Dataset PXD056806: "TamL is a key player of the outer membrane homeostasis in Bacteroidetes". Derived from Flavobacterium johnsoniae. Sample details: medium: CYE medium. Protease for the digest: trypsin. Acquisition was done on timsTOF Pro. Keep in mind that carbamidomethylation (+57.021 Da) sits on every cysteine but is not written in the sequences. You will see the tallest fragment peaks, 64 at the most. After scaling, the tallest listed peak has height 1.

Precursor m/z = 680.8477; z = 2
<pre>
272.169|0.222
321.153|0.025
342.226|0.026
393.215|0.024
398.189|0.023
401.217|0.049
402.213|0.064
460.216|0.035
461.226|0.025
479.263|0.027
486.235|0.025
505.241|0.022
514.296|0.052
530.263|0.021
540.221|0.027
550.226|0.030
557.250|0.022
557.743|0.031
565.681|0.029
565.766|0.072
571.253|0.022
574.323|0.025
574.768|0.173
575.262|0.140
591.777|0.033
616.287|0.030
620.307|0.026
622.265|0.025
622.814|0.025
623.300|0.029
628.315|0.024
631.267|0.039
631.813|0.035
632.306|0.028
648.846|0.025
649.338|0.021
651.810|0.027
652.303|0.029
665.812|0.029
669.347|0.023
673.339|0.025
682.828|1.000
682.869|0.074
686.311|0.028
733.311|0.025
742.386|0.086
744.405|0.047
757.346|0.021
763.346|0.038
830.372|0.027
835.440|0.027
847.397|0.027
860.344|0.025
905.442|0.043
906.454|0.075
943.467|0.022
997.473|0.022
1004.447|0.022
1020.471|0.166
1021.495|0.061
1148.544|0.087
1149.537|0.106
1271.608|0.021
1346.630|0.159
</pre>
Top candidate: VIQDYNNLEPR (prob. 99%)
Modified residues: none | Formula: C59H93N17O20 | Theoretical neutral mass: 1359.6783 Da | Mass error: +1.9 ppm | Cleavages seen: 7 of 10 | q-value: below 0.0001 | Measured neutral mass: 1359.681 Da
Assigned peaks:
- y2 +PR, 272.169
- y3 +E, 401.217
- y4 +L, 514.296
- y6 +NN, 742.386
- y7 +Y, 905.442
- y8 +D, 1020.471
- y9 +Q, 1148.544
- y9++, 574.768
- b7, 847.397
- y9-H2O++, 565.766
- b7-NH3, 830.372
- b8-NH3, 943.467
- int. YNNL, 505.241